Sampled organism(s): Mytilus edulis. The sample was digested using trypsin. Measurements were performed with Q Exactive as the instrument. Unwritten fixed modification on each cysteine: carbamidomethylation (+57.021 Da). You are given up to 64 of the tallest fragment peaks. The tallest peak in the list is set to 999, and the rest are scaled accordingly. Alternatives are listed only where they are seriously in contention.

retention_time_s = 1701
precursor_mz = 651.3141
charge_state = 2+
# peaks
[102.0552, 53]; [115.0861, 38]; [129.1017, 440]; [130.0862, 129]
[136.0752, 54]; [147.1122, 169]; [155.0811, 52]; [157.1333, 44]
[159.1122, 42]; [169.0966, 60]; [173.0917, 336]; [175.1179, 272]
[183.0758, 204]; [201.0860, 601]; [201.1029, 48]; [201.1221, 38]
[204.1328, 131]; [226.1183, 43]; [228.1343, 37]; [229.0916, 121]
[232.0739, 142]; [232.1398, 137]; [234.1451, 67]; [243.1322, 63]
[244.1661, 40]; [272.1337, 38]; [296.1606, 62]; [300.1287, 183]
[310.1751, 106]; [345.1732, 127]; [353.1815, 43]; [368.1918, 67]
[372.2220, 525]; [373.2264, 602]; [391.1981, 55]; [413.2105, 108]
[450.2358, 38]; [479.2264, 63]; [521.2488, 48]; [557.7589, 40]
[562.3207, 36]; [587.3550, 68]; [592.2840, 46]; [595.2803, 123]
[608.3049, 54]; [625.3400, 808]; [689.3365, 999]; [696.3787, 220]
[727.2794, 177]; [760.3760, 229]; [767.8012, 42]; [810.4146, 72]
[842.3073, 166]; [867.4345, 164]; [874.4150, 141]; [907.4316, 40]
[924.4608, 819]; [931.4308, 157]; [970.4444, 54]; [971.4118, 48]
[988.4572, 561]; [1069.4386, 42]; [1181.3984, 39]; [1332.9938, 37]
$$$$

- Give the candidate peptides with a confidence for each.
  EAIGGNAPAM[Oxidation]AQR
Confidence in the match: 99%

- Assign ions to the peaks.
  102.0552 [a1], 173.0917 [a2], 175.1179 [y1], 183.0758 [b2-H2O], 201.0860 [b2], 228.1343 [IGG internal], 229.0916 [GGN internal], 296.1606 [b3-H2O], 300.1287 [GGNA internal], 345.1732 [y6²⁺], 353.1815 [b4-H2O], 521.2488 [y4], 592.2840 [y5], 595.2803 [b7-H2O], 625.3400 [y6-CH4SO], 689.3365 [y6], 696.3787 [y7-CH4SO], 760.3760 [y7], 810.4146 [y8-CH4SO], 867.4345 [y9-CH4SO], 874.4150 [y8], 924.4608 [y10-CH4SO], 931.4308 [y9], 988.4572 [y10]

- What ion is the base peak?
  For m/z 689.3365, the assignment is y6: the last 6 residues (PAMAQR), charge 1+.

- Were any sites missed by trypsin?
  None.

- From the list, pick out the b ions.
  b2.